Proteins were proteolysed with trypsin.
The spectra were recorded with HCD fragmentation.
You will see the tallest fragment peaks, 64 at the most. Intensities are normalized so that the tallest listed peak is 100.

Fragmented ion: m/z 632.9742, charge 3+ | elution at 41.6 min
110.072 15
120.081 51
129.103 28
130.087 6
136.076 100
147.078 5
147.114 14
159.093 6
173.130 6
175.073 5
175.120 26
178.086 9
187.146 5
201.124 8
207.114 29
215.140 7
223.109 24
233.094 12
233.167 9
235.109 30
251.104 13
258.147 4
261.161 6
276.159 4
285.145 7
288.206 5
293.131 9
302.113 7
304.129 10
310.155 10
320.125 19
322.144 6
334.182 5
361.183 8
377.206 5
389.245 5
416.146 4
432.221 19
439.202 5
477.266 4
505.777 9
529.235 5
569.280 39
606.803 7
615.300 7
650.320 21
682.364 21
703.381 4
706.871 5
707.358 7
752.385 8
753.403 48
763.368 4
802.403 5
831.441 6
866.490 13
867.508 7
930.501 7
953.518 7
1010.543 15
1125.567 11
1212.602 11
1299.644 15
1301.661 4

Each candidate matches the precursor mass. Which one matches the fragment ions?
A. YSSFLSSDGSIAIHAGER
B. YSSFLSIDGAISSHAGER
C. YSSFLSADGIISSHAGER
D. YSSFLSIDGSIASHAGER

The answer is A. The matched b and y ions number 20 for A, 11 for B, 11 for C and 11 for D.

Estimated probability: 99%
Annotation: 110.072 [H immonium], 120.081 [F immonium], 136.076 [Y immonium], 147.078 [int(SS-CO)], 173.130 [int(LS-CO)], 175.073 [int(SS)], 175.120 [y1], 201.124 [int(LS)], 207.114 [int(SF-CO)], 223.109 [a2], 233.094 [b2-H2O], 233.167 [int(FL-CO)], 235.109 [int(SF)], 251.104 [b2], 258.147 [int(GSI)], 261.161 [int(FL)], 285.145 [y5++], 320.125 [b3-H2O], 361.183 [y3], 377.206 [y7++], 432.221 [y4], 477.266 [y9++], 505.777 [y10++], 569.280 [y5], 606.803 [y12++], 650.320 [y13++], 682.364 [y6], 706.871 [y14++], 753.403 [y7], 866.490 [y8], 953.518 [y9], 1010.543 [y10], 1125.567 [y11], 1212.602 [y12], 1299.644 [y13]